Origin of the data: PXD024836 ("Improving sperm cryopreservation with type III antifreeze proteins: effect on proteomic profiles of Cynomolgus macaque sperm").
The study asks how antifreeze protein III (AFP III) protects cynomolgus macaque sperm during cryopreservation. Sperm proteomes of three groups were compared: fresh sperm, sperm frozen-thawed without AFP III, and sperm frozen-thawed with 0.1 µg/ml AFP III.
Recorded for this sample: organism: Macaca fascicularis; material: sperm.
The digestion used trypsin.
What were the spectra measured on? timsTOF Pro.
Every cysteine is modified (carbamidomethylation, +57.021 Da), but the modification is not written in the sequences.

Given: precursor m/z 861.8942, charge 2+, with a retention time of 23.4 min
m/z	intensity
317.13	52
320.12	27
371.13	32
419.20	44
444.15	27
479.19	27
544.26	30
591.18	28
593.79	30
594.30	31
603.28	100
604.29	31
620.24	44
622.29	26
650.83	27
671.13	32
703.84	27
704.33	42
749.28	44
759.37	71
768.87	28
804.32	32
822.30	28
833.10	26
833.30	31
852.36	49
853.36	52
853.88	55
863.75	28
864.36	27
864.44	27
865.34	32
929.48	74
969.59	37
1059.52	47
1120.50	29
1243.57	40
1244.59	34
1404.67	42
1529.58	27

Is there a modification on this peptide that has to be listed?
The answer is yes: oxidation on M16.

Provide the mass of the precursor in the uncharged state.
1721.774 Da. Working: subtract the proton mass 1.00728 from the m/z, then multiply by 2.

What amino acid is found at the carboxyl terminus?
Methionine, written M.

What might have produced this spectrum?
GCVYGQEAVRPSVGPM(+15.99)
Reliability: confident

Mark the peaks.
| m/z | ion |
|---|---|
| 320.12 | y3 |
| 419.20 | y4 |
| 603.28 | y6 |
| 759.37 | y7 |
| 929.48 | y9 |
| 593.79 | y11^2+ |
| 622.29 | y12^2+ |
| 703.84 | y13^2+ |
| 317.13 | b3 |
| 865.34 | b8 |
| 1120.50 | b10 |
| 594.30 | y11^2+ isotope |
| 704.33 | y13^2+ isotope |

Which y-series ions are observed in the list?
y3, y4, y6, y7, y9, y11, y12 and y13.